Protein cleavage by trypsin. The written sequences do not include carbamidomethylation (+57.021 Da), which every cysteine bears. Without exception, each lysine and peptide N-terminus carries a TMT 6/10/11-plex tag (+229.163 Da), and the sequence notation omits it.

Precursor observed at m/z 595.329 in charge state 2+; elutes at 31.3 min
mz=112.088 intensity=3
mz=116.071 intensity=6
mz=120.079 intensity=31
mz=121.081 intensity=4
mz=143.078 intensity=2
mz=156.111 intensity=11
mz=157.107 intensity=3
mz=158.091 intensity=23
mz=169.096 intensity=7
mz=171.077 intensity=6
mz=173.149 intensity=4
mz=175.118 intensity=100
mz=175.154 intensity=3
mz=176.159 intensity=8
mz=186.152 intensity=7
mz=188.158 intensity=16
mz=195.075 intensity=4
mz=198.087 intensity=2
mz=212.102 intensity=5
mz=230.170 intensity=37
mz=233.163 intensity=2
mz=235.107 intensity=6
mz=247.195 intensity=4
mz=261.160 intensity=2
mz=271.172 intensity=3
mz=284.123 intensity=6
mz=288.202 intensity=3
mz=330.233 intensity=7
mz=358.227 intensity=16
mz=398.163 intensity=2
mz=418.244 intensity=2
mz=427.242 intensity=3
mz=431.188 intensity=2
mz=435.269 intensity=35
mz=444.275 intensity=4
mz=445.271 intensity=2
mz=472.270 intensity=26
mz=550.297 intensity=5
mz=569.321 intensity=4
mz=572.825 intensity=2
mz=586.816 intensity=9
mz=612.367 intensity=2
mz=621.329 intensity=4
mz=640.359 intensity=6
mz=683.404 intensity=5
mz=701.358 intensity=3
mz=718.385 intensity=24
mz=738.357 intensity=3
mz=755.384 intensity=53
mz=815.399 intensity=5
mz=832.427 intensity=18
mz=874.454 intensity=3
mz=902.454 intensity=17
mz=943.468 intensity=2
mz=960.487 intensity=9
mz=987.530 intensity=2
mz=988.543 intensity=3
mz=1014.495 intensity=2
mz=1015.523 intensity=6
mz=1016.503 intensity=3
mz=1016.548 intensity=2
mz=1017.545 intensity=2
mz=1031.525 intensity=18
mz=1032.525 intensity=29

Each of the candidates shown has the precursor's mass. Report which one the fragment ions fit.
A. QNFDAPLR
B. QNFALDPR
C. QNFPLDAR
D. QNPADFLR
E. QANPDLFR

Candidate D.

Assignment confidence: 0.99
Fragment assignments: 175.118 is y1+ | 288.202 is y2+ | 435.269 is y3+ | 550.297 is y4+ | 621.329 is y5+ | 718.385 is y6+ | 832.427 is y7+ | 358.227 is b1+ | 472.270 is b2+ | 569.321 is b3+ | 640.359 is b4+ | 755.384 is b5+ | 902.454 is b6+ | 157.107 is y1-H2O+ | 158.091 is y1-NH3+ | 271.172 is y2-NH3+ | 418.244 is y3-NH3+ | 701.358 is y6-NH3+ | 815.399 is y7-NH3+ | 738.357 is b5-NH3+ | 330.233 is a1+ | 444.275 is a2+ | 612.367 is a4+ | 874.454 is a6+ | 586.816 is parent-NH3++ | 169.096 is internal PA | 212.102 is internal NP | 233.163 is internal FL-CO | 261.160 is internal FL | 284.123 is internal PAD | 398.163 is internal NPAD | 431.188 is internal PADF | 120.079 is immonium F | 230.170 is whole tag | 121.081 is immonium F 13C